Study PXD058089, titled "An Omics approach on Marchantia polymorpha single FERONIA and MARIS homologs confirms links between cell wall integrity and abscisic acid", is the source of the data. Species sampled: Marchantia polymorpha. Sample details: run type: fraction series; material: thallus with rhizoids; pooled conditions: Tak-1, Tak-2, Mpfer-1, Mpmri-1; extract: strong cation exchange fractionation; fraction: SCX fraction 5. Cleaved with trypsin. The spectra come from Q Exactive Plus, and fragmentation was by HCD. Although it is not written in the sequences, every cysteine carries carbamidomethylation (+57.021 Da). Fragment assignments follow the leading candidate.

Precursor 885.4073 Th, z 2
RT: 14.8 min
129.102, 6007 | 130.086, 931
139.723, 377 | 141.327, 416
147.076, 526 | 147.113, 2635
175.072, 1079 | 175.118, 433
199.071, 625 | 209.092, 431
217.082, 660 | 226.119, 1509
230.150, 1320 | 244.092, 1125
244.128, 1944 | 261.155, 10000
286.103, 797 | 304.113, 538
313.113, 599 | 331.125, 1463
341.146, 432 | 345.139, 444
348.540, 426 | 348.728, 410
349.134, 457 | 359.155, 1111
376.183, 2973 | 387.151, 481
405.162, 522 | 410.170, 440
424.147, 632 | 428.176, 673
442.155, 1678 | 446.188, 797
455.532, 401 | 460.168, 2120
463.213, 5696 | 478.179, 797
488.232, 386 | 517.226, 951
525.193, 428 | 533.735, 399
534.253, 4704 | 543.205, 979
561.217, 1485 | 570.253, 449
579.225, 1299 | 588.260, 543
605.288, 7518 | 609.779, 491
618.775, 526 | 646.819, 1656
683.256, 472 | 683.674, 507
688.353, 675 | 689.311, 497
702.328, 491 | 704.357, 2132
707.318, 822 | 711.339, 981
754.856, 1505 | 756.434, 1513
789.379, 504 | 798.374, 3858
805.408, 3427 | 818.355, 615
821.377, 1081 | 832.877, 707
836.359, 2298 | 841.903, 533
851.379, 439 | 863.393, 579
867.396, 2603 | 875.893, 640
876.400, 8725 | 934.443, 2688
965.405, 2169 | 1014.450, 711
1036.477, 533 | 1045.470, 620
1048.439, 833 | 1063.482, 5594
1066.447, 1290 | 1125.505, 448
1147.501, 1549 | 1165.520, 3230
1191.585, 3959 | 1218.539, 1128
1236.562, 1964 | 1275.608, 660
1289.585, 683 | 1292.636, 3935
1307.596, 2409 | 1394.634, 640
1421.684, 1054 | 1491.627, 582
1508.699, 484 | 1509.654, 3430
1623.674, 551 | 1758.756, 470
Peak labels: {"147.113": "y1", "261.155": "y2", "376.183": "y3", "463.213": "y4", "534.253": "y5", "605.288": "y6", "704.357": "y7", "805.408": "y8", "934.443": "y9", "1063.482": "y10", "1191.585": "y11", "1292.636": "y12", "646.819": "y12++", "1421.684": "y13", "711.339": "y13++", "1508.699": "y14", "754.856": "y14++", "798.374": "y15++", "841.903": "y16++", "175.072": "b2", "349.134": "b4", "478.179": "b5", "579.225": "b6", "707.318": "b7", "836.359": "b8", "965.405": "b9", "1066.447": "b10", "533.735": "b10++", "1165.520": "b11", "1236.562": "b12", "618.775": "b12++", "1307.596": "b13", "1394.634": "b14", "1509.654": "b15", "1623.674": "b16", "129.102": "y1-H2O", "130.086": "y1-NH3", "244.128": "y2-NH3", "359.155": "y3-NH3", "446.188": "y4-NH3", "517.226": "y5-NH3", "588.260": "y6-NH3", "1045.470": "y10-H2O", "1275.608": "y12-NH3", "702.328": "y13-H2O++", "789.379": "y15-H2O++", "832.877": "y16-H2O++", "244.092": "b3-H2O", "331.125": "b4-H2O", "460.168": "b5-H2O", "561.217": "b6-H2O", "689.311": "b7-H2O", "818.355": "b8-H2O", "410.170": "b8-NH3++", "1048.439": "b10-H2O", "1147.501": "b11-H2O", "1218.539": "b12-H2O", "609.779": "b12-H2O++", "1289.585": "b13-H2O", "1491.627": "b15-H2O", "147.076": "a2", "876.400": "p-H2O++", "199.071": "internal SE-H2O", "217.082": "internal SE", "230.150": "internal TK", "286.103": "internal SSE-H2O", "304.113": "internal SSE", "345.139": "internal AASD", "405.162": "internal SSET", "488.232": "internal ETKE"}
Match: SSSSETKEETVAASDNK - very high, 99%
PTMs: none; Elemental formula: C69H116N20O34; Monoisotopic mass: 1768.7963 Da; Error: +2.1 ppm; Bond coverage: 16 of 16; Neutral mass: 1768.800 Da